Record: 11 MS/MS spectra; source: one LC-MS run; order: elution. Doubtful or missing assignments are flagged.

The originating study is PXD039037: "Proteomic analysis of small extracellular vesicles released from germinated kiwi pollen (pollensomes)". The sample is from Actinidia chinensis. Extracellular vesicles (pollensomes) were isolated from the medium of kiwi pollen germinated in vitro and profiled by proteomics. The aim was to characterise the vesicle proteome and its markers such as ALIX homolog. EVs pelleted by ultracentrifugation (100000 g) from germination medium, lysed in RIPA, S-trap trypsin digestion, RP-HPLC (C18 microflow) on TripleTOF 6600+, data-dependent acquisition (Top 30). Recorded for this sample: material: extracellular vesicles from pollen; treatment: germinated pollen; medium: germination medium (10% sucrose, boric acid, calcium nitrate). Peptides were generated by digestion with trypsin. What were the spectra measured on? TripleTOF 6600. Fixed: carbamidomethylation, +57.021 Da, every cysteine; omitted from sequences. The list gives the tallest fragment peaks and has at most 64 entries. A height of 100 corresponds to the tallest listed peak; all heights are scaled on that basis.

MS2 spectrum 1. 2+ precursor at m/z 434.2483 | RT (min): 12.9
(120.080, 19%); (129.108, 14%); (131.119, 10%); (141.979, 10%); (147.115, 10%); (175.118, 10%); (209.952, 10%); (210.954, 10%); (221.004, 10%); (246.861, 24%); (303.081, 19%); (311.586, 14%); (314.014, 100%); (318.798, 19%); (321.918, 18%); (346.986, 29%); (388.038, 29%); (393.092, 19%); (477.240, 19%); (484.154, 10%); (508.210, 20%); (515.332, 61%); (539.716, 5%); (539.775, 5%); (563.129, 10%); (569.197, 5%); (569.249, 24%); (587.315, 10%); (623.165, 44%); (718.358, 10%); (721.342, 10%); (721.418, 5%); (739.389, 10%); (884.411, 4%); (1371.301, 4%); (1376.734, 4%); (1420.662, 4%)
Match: unidentified
Neutral mass: 866.482 Da

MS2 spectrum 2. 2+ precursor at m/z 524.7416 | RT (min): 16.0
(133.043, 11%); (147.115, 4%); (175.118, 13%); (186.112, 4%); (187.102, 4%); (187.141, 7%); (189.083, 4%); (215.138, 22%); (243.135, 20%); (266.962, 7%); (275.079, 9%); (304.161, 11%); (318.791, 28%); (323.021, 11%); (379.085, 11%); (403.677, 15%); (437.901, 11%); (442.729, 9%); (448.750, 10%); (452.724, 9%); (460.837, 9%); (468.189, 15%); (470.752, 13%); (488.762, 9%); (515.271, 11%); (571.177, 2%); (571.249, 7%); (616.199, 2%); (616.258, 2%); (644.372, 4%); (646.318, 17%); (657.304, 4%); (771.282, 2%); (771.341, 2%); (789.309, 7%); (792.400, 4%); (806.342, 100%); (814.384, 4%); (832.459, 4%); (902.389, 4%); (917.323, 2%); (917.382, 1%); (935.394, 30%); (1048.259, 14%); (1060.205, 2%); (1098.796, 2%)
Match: LECNVEER - leaning, 80%
Neutral mass: 1047.469 Da
Matched peaks:
imm(C(cam))	133.043
y1	175.118
a2	215.138
b2	243.135
CN internal	275.079
y2	304.161
y6(2+)	403.677
y7(2+)	468.189
y5	646.318
y6-NH3	789.309
y6	806.342
y7-H2O	917.382
y7	935.394

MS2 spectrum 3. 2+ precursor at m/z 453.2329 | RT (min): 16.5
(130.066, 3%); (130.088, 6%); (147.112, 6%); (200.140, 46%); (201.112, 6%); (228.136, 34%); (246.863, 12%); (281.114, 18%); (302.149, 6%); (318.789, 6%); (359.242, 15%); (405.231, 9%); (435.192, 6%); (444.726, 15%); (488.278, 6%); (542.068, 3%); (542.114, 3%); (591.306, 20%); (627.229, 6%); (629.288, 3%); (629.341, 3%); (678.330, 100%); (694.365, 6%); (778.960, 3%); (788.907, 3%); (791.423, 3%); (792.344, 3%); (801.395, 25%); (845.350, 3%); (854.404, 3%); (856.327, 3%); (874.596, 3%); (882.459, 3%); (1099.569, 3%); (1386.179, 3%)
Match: NLSVEESK - tentative, 60%
Neutral mass: 904.451 Da
Matched peaks:
y1-NH3	130.088
y1	147.112
a2	200.140
b2	228.136
precursor-NH3(2+)	444.726
y5	591.306
y6	678.330
y7	791.423

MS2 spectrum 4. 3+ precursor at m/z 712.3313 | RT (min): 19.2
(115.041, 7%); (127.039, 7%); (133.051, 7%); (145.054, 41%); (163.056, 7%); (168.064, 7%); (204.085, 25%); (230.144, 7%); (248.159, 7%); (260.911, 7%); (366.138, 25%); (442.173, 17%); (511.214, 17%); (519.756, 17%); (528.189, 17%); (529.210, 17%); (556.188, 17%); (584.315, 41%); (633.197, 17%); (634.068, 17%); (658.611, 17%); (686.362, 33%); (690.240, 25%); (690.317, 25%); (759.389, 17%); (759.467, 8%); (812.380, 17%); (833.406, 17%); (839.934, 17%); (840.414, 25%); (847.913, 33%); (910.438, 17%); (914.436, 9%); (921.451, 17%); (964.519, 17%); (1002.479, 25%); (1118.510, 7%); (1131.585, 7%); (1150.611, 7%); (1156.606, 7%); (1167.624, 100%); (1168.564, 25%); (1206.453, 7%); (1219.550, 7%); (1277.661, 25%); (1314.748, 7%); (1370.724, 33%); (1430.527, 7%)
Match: unassigned
Neutral mass: 2133.972 Da

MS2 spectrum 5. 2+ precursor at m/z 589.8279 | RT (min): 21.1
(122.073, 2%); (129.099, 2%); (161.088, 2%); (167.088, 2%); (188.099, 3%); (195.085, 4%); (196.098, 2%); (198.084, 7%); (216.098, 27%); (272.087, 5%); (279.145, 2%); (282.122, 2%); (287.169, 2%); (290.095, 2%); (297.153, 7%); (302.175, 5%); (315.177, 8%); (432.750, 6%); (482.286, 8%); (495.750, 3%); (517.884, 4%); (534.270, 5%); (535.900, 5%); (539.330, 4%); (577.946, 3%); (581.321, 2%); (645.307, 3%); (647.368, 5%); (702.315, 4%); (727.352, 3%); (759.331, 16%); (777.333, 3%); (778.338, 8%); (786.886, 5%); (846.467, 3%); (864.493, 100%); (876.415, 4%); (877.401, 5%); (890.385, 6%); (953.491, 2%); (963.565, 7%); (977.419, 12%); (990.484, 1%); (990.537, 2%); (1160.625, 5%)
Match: NTVPLDHAIAK - tentative, 45%
Neutral mass: 1177.641 Da
Matched peaks:
b2-H2O	198.084
b2	216.098
a3	287.169
b3-H2O	297.153
y8(2+)	432.750
y9(2+)	482.286
PLDHA internal	534.270
y5	539.330
precursor-NH3(2+)	581.321
y8	864.493
y9	963.565

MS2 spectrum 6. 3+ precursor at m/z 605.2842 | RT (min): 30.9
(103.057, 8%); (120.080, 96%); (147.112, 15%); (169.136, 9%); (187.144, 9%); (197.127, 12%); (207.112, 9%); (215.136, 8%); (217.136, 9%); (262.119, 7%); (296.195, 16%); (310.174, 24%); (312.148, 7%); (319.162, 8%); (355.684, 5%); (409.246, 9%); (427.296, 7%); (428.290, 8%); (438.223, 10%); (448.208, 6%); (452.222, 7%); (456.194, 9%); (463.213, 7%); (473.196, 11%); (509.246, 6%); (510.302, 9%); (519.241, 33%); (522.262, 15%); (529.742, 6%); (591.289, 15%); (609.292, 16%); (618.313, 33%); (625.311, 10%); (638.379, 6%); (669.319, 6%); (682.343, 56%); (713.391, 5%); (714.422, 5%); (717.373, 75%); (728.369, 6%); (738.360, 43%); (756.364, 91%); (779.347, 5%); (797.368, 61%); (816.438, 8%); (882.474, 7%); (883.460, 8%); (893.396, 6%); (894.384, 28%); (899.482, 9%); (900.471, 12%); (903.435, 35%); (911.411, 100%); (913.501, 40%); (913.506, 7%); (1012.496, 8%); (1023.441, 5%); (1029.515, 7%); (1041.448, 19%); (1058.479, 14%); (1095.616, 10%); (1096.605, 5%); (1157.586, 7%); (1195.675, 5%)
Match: unassigned
Neutral mass: 1812.831 Da
A peptide near this m/z would explain some peaks: ITVITQGADPVVVAEDGK (3+, m/z 604.66): y1 147.112, y3 319.162, y5 519.241, y6 618.313, y7 717.373, b9 899.482, y9 913.501

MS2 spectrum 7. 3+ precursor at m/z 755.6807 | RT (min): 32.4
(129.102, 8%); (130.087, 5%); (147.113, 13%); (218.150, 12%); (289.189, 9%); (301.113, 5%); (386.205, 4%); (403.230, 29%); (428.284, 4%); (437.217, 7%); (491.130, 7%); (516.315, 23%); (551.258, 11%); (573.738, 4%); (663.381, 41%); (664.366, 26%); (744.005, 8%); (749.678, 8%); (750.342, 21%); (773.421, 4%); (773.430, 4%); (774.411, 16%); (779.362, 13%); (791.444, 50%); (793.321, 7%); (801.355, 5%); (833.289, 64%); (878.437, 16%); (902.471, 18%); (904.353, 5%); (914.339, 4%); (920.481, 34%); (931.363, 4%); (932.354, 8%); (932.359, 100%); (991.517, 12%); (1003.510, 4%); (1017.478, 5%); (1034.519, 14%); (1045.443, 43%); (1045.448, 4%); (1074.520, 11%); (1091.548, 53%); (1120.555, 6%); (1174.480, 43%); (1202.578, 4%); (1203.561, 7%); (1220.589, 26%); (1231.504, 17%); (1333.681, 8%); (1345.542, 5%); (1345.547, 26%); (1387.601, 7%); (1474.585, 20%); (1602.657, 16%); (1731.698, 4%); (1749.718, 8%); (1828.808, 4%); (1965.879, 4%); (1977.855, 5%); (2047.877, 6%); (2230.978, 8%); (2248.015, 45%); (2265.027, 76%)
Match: no reliable match
Neutral mass: 2264.020 Da

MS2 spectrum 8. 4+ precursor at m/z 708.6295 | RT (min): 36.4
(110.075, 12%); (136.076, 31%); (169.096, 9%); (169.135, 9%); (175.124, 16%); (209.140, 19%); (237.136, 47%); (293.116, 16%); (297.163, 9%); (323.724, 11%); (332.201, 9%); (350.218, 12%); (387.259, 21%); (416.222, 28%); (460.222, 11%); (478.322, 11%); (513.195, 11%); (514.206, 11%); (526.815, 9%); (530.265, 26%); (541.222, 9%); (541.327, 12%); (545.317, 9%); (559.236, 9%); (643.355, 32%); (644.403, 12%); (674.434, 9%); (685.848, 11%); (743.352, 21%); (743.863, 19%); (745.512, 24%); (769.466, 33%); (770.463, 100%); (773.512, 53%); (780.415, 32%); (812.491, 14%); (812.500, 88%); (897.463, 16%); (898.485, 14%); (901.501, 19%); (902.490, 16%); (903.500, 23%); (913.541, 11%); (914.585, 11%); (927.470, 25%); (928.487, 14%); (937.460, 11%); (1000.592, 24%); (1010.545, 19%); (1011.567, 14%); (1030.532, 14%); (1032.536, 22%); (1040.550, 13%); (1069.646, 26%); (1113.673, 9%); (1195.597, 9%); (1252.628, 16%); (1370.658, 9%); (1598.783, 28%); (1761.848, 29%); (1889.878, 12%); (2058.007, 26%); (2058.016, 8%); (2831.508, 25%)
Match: not identified
Neutral mass: 2830.489 Da
A peptide near this m/z would explain some peaks: HVIKPVVPAQYLDDNTIFHLNPSGR (4+, m/z 708.38): b2 237.136, b3 350.218, y4 416.222, y5 530.265, y6 643.355, b6 674.434, y7 780.415, b10 1069.646, y14 1598.783, y15 1761.848, y18 2058.007

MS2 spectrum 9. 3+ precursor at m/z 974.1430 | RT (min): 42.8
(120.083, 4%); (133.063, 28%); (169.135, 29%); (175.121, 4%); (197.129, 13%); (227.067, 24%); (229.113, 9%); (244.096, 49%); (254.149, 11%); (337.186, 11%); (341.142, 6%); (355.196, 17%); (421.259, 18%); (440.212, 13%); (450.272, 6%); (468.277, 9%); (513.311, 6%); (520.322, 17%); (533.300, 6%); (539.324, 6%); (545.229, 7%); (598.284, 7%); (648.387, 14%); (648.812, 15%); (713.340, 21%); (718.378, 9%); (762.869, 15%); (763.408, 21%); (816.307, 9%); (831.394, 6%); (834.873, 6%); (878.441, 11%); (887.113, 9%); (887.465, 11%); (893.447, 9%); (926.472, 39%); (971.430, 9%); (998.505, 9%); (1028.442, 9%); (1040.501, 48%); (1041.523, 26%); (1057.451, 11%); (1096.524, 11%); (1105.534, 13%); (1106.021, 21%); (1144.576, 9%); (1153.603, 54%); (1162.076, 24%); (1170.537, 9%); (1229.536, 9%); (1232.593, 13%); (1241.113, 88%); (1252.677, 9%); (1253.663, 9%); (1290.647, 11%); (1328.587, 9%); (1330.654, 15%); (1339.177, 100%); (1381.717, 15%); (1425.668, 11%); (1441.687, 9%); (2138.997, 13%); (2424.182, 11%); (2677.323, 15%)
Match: none found
Neutral mass: 2919.407 Da

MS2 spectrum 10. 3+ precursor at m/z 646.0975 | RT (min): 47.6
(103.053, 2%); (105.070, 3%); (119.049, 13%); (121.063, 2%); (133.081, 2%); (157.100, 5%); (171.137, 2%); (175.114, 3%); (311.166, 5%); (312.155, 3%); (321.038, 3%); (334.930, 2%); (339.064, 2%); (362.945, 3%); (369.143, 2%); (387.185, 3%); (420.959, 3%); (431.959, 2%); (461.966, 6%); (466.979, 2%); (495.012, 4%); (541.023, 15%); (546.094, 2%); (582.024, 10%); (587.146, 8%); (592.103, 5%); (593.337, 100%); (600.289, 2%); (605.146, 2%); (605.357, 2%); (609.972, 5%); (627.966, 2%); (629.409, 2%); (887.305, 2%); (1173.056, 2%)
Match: not identified
Neutral mass: 1935.271 Da

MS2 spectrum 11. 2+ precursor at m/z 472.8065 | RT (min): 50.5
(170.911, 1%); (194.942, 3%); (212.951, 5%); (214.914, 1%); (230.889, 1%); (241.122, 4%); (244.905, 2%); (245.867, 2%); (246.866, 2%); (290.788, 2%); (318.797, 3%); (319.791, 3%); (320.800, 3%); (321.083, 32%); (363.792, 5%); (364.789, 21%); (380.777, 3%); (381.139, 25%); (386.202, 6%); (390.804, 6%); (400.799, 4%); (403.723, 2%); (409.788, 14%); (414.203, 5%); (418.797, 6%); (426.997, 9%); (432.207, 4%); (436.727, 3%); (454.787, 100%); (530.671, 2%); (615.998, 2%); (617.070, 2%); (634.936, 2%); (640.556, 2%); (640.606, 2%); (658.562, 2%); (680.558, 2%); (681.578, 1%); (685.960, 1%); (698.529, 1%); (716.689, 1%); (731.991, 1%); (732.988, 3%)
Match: unidentified
Neutral mass: 943.598 Da